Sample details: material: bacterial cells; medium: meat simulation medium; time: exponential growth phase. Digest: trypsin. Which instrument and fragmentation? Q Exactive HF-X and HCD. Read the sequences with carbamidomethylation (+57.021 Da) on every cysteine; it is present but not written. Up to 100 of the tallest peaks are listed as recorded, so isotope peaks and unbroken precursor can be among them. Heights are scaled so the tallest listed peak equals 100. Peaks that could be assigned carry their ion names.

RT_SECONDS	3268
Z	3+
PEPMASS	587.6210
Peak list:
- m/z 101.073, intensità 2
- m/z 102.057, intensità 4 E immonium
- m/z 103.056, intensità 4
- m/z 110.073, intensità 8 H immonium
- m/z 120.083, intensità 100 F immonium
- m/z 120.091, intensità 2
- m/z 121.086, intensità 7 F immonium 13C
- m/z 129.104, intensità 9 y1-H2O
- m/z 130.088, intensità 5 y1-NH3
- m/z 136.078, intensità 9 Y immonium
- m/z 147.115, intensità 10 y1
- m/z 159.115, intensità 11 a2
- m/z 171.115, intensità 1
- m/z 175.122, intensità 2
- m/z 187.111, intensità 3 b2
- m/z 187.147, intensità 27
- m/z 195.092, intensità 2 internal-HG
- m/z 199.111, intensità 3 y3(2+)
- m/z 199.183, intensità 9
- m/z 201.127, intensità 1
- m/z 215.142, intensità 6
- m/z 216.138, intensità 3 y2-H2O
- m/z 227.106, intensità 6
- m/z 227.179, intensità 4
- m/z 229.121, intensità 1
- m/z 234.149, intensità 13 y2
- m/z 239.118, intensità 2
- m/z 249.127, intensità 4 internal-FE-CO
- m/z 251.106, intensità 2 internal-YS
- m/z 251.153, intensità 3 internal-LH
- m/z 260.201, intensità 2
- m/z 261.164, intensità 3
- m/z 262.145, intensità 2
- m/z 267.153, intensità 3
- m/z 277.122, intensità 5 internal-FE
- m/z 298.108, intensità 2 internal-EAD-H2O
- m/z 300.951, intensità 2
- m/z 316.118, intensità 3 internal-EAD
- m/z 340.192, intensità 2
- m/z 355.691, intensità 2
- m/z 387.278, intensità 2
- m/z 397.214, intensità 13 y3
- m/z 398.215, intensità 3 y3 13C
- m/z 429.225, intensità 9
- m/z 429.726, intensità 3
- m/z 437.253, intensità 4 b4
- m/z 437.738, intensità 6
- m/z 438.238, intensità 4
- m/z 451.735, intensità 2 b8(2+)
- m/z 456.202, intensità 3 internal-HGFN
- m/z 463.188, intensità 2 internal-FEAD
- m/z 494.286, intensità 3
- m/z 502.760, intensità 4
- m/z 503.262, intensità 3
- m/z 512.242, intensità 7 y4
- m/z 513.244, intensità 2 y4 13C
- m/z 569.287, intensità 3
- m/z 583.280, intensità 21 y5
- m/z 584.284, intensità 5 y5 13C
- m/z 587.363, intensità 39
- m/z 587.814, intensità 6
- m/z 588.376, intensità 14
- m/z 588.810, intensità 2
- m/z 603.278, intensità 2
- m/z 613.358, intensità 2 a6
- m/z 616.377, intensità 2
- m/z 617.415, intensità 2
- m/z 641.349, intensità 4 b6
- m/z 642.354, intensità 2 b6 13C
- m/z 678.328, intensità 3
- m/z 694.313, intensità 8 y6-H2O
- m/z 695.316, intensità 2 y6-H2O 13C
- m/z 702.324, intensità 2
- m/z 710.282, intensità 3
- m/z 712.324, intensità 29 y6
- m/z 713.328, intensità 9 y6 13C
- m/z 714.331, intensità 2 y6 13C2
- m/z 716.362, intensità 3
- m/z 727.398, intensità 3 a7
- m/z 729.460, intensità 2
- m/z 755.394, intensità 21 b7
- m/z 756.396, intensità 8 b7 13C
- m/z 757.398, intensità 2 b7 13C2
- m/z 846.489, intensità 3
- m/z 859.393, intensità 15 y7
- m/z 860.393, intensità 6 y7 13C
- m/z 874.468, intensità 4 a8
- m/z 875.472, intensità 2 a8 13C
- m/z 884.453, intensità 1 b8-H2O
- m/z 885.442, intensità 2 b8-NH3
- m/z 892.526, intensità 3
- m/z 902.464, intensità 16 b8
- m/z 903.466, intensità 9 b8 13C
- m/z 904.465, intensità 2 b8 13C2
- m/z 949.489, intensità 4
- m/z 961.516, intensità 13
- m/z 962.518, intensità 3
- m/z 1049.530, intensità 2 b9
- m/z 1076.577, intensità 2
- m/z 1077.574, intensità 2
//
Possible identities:
1) SVLHGFNFFEADYSK: 99%
Modifications: none
Chemical formula: C83H113N19O24
Mass error: +11.7 ppm
Matched intensity: 65%
Bonds covered: 11 of 14
Precursor neutral mass: 1759.841 Da